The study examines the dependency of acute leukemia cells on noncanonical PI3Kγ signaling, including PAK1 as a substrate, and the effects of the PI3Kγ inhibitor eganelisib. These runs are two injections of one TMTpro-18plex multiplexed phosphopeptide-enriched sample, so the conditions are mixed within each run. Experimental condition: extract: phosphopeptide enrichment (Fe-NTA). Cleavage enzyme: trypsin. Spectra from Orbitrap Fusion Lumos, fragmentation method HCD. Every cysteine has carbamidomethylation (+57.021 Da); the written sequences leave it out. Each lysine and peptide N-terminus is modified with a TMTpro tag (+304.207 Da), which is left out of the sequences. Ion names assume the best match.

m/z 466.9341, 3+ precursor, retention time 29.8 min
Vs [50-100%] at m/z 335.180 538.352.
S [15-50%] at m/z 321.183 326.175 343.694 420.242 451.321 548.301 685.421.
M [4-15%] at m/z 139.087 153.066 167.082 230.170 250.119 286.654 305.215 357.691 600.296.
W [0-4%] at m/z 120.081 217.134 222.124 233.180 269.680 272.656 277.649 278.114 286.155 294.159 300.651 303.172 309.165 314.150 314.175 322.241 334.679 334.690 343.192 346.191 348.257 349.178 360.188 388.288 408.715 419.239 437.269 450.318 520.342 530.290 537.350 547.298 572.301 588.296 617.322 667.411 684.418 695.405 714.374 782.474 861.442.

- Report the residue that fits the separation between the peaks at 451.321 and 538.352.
  gap=87.031; residue=serine (S); residue mass=87.032

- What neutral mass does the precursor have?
  First m/z − 1.00728, then × 3: 1397.780 Da.

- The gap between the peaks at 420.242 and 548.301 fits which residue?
  The residue mass of glutamine (Q) is 128.059, which matches the gap of 128.059.

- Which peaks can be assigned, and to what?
  451.32 (y1) | 538.35 (y2) | 269.68 (y2^2) | 685.42 (y3) | 782.47 (y4) | 420.24 (b1) | 548.30 (b2) | 617.32 (b3) | 714.37 (b4) | 861.44 (b5) | 520.34 (y2-H2O) | 667.41 (y3-H2O) | 530.29 (b2-H2O) | 600.30 (b3-NH3) | 314.15 (int. S[-18.0106]PF) | 120.08 (imm(F)) | 305.22 (whole tag)

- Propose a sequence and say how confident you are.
  1. DQS[-18.0106]PFSK (0.90)